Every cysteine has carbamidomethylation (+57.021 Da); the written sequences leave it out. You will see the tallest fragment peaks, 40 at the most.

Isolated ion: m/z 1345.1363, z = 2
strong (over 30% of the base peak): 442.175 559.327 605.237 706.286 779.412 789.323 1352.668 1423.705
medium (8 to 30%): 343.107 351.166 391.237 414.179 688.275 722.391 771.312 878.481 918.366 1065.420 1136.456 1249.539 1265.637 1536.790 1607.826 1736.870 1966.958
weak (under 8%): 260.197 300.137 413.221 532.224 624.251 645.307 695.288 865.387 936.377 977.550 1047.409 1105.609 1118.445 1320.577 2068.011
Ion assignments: 559.33 -> y5, 1423.71 -> y13, 779.41 -> y7, 442.18 -> b4-NH3, 1352.67 -> y12, 605.24 -> b5-NH3, 706.29 -> b6-NH3, 1136.46 -> b10-NH3, 1536.79 -> y14, 878.48 -> y8, 1065.42 -> b9-NH3, 343.11 -> b3-NH3, 1607.83 -> y15, 1265.64 -> y11, 1249.54 -> b11-NH3, 1736.87 -> y16, 391.24 -> y3, 722.39 -> y6, 1966.96 -> y18, 300.14 -> int(PAM), 936.38 -> b8-NH3, 1320.58 -> b12-NH3, 2068.01 -> y19, 260.20 -> y2, 1105.61 -> y10, 413.22 -> int(PAMI), 977.55 -> y9
Proposed peptide: QACVYTTEEAIASCQVVGYPAMIK
Certainty: 99%
Mods: only the fixed ones; Theoretical neutral mass: 2688.2597 Da; Matched intensity: 81%; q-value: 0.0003; Precursor neutral mass: 2688.258 Da; Order taken from the database: Q1-Y5, T7-E8, P20-A21, I23-K24

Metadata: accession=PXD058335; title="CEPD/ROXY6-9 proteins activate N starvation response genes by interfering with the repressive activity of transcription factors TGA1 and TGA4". The sample comes from Arabidopsis thaliana. The sample: strain: Col-0; material: root; treatment: biotin 150 µM, 1 h; extract: streptavidin pull-down of biotinylated proteins. Enzymatic digestion was performed using trypsin. Measured on Q Exactive HF. Note that fragments of known charge are reported as if singly charged.